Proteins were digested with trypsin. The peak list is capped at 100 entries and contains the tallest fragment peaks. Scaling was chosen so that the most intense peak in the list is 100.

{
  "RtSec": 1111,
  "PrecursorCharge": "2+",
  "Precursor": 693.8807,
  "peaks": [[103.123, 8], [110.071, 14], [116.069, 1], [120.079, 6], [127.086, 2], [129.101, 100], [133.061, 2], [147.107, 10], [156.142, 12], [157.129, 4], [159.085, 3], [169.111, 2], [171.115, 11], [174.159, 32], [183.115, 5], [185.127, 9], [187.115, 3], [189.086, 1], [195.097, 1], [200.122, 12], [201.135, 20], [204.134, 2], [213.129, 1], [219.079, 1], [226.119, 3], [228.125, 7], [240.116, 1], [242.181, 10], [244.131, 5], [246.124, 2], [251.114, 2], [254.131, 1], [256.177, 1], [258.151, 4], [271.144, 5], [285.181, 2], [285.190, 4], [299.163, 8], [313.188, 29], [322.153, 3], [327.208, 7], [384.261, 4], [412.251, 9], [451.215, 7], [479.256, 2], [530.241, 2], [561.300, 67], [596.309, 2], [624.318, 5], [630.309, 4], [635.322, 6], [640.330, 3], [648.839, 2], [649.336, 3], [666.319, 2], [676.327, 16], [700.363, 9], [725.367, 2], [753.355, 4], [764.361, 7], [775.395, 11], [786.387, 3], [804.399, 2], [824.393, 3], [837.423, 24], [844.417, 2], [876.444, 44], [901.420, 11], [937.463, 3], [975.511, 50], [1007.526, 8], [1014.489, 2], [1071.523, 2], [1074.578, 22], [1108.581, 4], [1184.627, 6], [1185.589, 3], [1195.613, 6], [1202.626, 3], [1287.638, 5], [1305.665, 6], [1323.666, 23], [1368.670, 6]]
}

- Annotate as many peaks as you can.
  561.300 -> y5 | 975.511 -> y9 | 876.444 -> y8 | 313.188 -> b3 | 1074.578 -> y10 | 676.327 -> y6 | 775.395 -> y7 | 185.127 -> b2 | 412.251 -> b4 | 1184.627 -> y11-H2O | 1195.613 -> b12-NH3 | 285.190 -> a3 | 384.261 -> a4 | 479.256 -> y9-H2O^2

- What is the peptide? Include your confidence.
  IAQVVTVDPSTTR [99%]

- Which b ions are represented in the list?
  b2, b3 and b4.

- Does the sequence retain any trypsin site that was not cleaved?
  Zero missed sites.

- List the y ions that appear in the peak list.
  y5, y6, y7, y8, y9 and y10.

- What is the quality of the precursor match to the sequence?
  m/z (calc) = 693.8830; error = -3.3 ppm.